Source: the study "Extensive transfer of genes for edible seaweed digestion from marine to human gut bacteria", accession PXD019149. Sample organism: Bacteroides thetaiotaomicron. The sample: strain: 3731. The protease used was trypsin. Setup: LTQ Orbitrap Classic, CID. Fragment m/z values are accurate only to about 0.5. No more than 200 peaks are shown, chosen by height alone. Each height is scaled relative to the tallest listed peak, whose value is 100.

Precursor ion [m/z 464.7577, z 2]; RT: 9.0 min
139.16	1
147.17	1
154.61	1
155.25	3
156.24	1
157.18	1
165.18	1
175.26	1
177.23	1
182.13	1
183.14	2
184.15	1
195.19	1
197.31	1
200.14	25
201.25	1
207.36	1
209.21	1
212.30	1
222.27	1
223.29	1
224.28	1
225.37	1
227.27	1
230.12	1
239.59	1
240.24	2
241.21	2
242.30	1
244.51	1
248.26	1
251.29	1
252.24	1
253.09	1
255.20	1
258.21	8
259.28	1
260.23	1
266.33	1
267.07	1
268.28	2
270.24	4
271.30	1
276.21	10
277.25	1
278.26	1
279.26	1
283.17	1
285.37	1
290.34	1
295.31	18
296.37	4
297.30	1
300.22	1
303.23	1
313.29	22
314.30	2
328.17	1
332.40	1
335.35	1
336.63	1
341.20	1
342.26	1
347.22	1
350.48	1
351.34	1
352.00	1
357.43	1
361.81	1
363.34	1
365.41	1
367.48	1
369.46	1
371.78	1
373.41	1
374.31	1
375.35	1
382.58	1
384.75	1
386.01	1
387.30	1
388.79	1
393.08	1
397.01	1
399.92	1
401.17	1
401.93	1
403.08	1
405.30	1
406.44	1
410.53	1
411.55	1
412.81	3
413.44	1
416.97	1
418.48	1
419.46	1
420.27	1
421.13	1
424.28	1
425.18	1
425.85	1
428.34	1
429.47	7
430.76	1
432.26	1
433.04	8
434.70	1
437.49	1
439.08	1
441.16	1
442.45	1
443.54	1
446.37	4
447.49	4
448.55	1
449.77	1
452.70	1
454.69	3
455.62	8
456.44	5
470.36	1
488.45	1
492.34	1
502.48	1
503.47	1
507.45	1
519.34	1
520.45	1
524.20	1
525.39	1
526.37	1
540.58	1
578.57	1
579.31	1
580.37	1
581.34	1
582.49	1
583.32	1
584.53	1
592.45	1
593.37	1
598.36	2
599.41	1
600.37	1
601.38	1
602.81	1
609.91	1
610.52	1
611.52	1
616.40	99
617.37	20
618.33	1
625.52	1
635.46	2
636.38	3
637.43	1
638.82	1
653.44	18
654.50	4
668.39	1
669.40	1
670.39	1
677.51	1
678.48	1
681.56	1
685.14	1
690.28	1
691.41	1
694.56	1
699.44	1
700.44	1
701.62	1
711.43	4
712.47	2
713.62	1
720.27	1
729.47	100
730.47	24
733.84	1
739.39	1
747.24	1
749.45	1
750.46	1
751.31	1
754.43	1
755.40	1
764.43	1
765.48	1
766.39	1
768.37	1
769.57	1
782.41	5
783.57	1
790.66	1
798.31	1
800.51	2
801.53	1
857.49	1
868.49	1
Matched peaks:
729.47	y6
616.40	y5
200.14	b2
730.47	y6 iso1
313.29	b3
617.37	y5 iso1
295.31	b3-H2O
653.44	b6
276.21	y2
258.21	y2-H2O
429.47	y7(2+)
782.41	b7
654.50	b6 iso1
711.43	y6-H2O
636.38	b6-NH3
712.47	y6-H2O iso1
783.57	b7 iso1
637.43	b6-NH3 iso1
First choice: AKLPNEEK
Estimated confidence: confident, 99%
Could also be: none
Mods: none
Chemical formula: C40H69N11O14
Calculated monoisotopic mass: 927.5025 Da
Mass error: -1.8 ppm
Intensity explained: 76%